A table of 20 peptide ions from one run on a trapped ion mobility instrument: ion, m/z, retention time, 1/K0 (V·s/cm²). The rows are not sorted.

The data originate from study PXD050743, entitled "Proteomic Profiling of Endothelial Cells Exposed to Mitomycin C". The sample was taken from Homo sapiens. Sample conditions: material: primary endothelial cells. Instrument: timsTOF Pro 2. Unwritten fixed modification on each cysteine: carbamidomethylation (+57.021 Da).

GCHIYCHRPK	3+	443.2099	5.8	0.711
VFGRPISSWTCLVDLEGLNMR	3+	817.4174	58.9	1.078
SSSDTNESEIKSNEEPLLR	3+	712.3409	18.9	0.925
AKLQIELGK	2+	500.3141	18.8	0.847
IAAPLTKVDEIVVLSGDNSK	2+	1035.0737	46.1	1.230
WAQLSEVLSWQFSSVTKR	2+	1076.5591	56.9	1.314
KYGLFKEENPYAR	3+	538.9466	17.5	0.879
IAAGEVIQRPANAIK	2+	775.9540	20.8	1.111
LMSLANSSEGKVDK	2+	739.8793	14.3	1.068
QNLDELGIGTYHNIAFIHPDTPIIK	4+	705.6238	52.2	0.969
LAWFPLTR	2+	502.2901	49.8	0.841
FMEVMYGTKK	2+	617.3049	19.4	0.963
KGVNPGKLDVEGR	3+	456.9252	10.6	0.818
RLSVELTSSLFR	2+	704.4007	40.6	1.013
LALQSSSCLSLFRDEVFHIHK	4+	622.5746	47.9	0.884
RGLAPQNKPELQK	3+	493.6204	8.9	0.852
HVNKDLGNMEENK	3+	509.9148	7.6	0.828
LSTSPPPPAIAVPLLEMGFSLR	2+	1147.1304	63.5	1.321
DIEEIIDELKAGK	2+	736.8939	53.7	1.043
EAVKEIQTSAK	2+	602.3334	8.1	0.949